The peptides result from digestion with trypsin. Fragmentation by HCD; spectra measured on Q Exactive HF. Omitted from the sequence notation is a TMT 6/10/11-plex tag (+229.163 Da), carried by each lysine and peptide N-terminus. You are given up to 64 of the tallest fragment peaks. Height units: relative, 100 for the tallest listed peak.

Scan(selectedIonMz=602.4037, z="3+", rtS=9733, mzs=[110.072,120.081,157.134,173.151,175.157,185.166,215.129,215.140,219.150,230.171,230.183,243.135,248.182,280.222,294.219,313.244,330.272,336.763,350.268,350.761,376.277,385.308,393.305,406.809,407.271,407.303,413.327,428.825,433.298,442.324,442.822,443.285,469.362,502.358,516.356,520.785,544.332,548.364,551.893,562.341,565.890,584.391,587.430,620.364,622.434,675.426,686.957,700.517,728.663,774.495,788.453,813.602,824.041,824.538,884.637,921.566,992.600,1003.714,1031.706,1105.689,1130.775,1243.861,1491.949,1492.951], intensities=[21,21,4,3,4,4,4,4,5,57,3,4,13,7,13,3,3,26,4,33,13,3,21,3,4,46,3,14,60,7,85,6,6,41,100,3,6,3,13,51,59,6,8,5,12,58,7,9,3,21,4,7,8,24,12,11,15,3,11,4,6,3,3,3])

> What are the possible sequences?
KIIAFVLEGK, very strong, 99%

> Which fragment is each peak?
b5²⁺ (516.356), b4²⁺ (442.822), y2 (433.298), b6²⁺ (565.890), y4 (675.426), tag ion (230.171), y3 (562.341), b3²⁺ (407.303), b2²⁺ (350.761), immonium F (120.081), y5 (774.495), y7 (992.600), b1²⁺ (294.219), y1 (376.277), b4 (884.637), b7²⁺ (622.434), b5 (1031.706), y6 (921.566), b2 (700.517), b1 (587.430), b8²⁺ (686.957), b3 (813.602), b6 (1130.775), y3-H2O (544.332), int LE-CO (215.140), y8 (1105.689), int LE (243.135), a5 (1003.714), b7 (1243.861)

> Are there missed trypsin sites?
The peptide has 1, after K1.

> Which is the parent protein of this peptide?
Trans-Golgi network integral membrane protein 2 (TGOLN2, O43493), residues 408 to 417.